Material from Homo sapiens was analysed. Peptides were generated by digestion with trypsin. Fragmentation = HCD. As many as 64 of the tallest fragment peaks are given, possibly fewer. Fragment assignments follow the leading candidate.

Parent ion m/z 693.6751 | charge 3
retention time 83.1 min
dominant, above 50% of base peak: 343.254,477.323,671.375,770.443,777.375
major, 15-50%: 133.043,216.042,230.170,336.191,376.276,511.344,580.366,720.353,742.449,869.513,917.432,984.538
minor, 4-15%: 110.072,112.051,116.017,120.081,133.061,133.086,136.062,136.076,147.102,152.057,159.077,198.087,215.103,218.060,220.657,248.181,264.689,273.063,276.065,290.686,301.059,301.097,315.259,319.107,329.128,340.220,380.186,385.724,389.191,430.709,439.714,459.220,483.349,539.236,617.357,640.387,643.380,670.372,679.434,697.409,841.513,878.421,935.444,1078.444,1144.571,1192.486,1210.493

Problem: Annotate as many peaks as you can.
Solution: {"y(1)": 376.276, "y(2)": 477.323, "y(3)": 720.353, "y(4)": 777.375, "y(4)(2+)": 389.191, "y(5)": 878.421, "y(5)(2+)": 439.714, "y(6)": 935.444, "y(8)": 1210.493, "b(1)": 343.254, "b(3)": 511.344, "b(4)": 671.375, "b(5)": 770.443, "b(6)": 869.513, "b(7)": 984.538, "b(8)": 1144.571, "y(4)-H2O(2+)": 380.186, "y(5)-H2O(2+)": 430.709, "y(6)-H2O": 917.432, "y(6)-H2O(2+)": 459.220, "y(7)-NH3": 1078.444, "y(7)-H2O(2+)": 539.236, "y(8)-H2O": 1192.486, "a(1)": 315.259, "a(3)": 483.349, "a(4)": 643.380, "a(5)": 742.449, "a(6)": 841.513, "int GT": 159.077, "int VD": 215.103, "int C(cam)G": 218.060, "int GY(ph)-CO": 273.063, "int DC(cam)": 276.065, "int GY(ph)": 301.059, "int C(cam)GT-H2O": 301.097, "int C(cam)GT": 319.107, "int PAC(cam)": 329.128, "C(cam) immonium": 133.043, "Y immonium": 136.076, "Y(ph) immonium": 216.042, "tag ion": 230.170}

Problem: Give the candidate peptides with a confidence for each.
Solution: (tmt)-LPAC(cam)VVDC(cam)GTGY(ph)TK(tmt)
Confidence: 99%
Alternatives: none in contention